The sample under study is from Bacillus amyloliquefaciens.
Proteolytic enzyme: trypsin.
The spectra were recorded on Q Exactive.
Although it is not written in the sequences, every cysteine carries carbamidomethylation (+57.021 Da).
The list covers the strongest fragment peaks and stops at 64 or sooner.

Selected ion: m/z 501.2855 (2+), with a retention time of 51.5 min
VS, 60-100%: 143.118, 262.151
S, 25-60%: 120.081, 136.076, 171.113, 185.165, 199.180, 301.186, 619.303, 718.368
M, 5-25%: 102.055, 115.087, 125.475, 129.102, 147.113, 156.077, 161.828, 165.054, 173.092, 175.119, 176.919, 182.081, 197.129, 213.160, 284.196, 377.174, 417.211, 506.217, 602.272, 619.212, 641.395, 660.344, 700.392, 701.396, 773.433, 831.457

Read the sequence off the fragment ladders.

A neutral mass of 1000.556 Da follows from the precursor at m/z 501.2855 with charge 2+.

We read the y series from the C-terminus, starting from water plus a proton (19.018):
y1 175.119: +156.101 = R
y2 262.151: +87.032 = S
y3 377.174: +115.023 = D
y4 506.217: +129.043 = E
y5 619.303: +113.086 = L/I
y6 718.368: +99.065 = V
y7 831.457: +113.089 = L/I
Subtracting the last y ion from MH+: 170.11 = tentatively A + V, or G + L/I, order unknown

b ladder, read from the N-terminal end, beginning with a proton (1.007):
b2 171.113: +170.106 = tentatively A + V, or G + L/I, order unknown
b3 284.196: +113.083 = L/I

Reading, N- to C-terminus: <gap 170.106>LVLEDSR (unresolved stretches are given as masses). Any L could be I.

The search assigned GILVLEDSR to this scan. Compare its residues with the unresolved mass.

170.106 Da is GI, whose residues add up to 170.106.
Total: 1000.555 Da calculated, 1000.556 Da from the precursor.

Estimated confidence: confident
Peak labels:
imm(E): 102.06
a2: 143.12
b2: 171.11
y1: 175.12
internal-LV-CO: 185.17
internal-LV: 213.16
y2: 262.15
b3: 284.20
y3: 377.17
y4: 506.22
y5-NH3: 602.27
y5: 619.30
y6: 718.37
y7: 831.46